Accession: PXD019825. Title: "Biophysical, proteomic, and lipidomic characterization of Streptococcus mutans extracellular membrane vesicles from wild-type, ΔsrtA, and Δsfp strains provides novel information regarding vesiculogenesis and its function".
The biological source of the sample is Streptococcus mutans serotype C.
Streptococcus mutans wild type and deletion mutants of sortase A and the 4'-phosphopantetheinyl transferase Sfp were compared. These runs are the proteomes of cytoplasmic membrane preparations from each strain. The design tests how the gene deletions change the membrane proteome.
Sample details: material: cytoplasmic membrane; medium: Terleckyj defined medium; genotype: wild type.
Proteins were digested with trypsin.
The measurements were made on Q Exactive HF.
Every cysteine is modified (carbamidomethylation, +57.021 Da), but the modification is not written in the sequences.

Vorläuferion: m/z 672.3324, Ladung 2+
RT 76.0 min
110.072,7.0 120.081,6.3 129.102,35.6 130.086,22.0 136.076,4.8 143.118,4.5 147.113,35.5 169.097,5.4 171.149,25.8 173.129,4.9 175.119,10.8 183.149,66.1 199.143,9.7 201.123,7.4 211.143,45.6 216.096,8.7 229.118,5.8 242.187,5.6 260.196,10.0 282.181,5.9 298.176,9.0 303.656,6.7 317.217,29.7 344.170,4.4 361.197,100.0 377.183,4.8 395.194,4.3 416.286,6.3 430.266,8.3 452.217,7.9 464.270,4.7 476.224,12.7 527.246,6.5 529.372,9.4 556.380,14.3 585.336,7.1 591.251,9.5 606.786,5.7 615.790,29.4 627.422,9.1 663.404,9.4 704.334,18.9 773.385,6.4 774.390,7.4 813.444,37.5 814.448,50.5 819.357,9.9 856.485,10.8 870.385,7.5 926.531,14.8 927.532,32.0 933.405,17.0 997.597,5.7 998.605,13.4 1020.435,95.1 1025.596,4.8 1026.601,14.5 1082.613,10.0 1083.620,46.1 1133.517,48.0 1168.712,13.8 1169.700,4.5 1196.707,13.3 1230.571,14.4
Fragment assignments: {"175.12": "y1 +R", "361.20": "y2 +W", "476.22": "y3 +D", "591.25": "y4 +D", "704.33": "y5 +L", "819.36": "y6 +D", "933.41": "y7 +N", "1020.44": "y8 +S", "1133.52": "y9 +L", "1230.57": "y10 +P", "615.79": "y10^2", "211.14": "b2 +IP", "344.17": "y2-NH3", "606.79": "y10-H2O^2", "183.15": "a2", "173.13": "internal LS-CO", "201.12": "internal LS", "229.12": "internal DL", "298.18": "internal PLS", "527.25": "internal PLSND"}
Best hit: IPLSNDLDDWR [0.99]
Mods: none
Calculated mass: 1342.6517 Da
Bond coverage: 10 of 10
Protein match: Ribonucleoside-diphosphate reductase subunit beta (nrdF, A0AAX1K4Q9)
Location: 35-45
Another precursor seems to contribute: RVTEVLDLVGLK, 2+, precursor 671.41. Ions: y1 147.11, y2 260.20, y3 317.22, y4 416.29, y5 529.37, b5 585.34, b7 813.44, b8 926.53, b9 1025.60, b10 1082.61